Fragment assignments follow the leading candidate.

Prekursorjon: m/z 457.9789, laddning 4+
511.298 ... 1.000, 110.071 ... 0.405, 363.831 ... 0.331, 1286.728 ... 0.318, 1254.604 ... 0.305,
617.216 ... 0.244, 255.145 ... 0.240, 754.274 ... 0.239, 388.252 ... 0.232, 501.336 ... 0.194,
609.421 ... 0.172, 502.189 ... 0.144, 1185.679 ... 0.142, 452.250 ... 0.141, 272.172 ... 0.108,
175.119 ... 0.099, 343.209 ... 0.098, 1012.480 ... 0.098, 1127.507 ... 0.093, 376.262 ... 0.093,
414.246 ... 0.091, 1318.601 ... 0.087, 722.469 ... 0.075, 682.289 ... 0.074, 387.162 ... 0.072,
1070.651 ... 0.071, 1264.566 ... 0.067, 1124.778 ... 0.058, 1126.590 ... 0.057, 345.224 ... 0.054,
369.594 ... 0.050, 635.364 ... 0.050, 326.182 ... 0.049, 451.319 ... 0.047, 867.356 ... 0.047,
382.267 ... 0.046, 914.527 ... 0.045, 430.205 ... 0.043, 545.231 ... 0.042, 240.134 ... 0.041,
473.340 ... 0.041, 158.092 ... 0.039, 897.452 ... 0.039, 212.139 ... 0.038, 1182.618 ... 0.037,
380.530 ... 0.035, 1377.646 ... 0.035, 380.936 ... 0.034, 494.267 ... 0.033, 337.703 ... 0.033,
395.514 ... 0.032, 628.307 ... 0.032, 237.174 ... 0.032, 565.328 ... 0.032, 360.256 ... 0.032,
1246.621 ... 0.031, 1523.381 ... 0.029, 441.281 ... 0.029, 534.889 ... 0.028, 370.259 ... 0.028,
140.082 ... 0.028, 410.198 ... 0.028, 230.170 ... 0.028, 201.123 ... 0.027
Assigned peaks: y1 +R 175.119 | y2 +P 272.172 | y3 +A 343.209 | y4 +A 414.246 | y5 +P 511.298 | y8 +RDD 897.452 | y9 +N[Deamidated] 1012.480 | y10 +D 1127.507 | y11 +H 1264.566 | y12 +L 1377.646 | b1 +[TMTpro]-M[Oxidation] 452.250 | b2 +L 565.328 | b8 1318.601 | y1-NH3 158.092 | y2-NH3 255.145 | y3-NH3 326.182 | y5-NH3 494.267 | b2-CH4SO 501.336 | b8-CH4SO 1254.604 | internal PAA 240.134 | internal DN[Deamidated]R 387.162 | internal DN[Deamidated]RD 502.189 | imm. H 110.071
Best match: [TMTpro]-M[Oxidation]LHDN[Deamidated]RDDPAAPR (prob. 98%)
Formula: C69[13C]7H122N22[15N]2O26S | Monoisotopic mass: 1827.8858 Da | Precursor error: +0.4 ppm | Matched intensity: 53% | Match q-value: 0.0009 | Source protein: PDZ and LIM domain protein 3 (Pdlim3, O70209) | Location: 188-200 | Protein's organism: Mus musculus | Precursor neutral mass: 1827.886 Da | Order taken from the database: R6-D8

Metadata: This one is from Mus musculus. Recorded for this sample: strain: C57BL/6J; genotype: wild type; mixed in run: ages 6, 15, 24 and 30 months. enzyme=trypsin. MS/MS acquired on Orbitrap Fusion Lumos.